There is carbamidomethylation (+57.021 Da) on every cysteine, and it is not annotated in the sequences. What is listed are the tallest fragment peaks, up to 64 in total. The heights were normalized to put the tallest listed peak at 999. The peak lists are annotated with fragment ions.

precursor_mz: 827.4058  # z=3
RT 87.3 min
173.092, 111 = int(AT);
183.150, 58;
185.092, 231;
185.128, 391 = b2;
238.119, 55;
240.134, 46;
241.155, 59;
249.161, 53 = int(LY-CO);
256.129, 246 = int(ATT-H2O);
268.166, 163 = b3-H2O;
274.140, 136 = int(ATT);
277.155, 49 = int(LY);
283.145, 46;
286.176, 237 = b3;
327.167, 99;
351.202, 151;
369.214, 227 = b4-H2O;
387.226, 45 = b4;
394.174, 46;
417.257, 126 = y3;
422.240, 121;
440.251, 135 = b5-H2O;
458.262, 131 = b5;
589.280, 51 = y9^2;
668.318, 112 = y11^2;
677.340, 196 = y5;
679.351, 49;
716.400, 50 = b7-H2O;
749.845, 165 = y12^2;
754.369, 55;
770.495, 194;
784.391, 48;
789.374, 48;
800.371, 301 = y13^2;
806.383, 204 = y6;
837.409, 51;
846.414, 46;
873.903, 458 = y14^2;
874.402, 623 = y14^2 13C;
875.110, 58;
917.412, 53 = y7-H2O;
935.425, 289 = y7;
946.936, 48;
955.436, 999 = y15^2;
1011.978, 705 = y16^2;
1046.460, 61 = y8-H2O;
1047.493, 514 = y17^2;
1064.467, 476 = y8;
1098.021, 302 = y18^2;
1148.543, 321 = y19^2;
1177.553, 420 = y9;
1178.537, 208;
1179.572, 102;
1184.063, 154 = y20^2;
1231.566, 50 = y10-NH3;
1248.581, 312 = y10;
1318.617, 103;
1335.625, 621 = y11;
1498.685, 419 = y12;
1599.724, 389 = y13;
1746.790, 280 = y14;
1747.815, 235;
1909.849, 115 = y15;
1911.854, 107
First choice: LATTALYFTYSALEEEMERNK [0.99]
Modified residues: none | Elemental formula: C110H170N26O37S | Calculated mass: 2479.1941 Da | Explained intensity: 83% | Cleavages seen: 17 of 20 | Neutral mass: 2479.196 Da | Order taken from the database: M17-E18, R19-K21

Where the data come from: Organism: Homo sapiens. Sample conditions: strain: U2OS; treatment: untreated; time: 0 h; extract: His10-SUMO-2 conjugate purification (denaturing). Digestion: trypsin. Acquired with HCD fragmentation.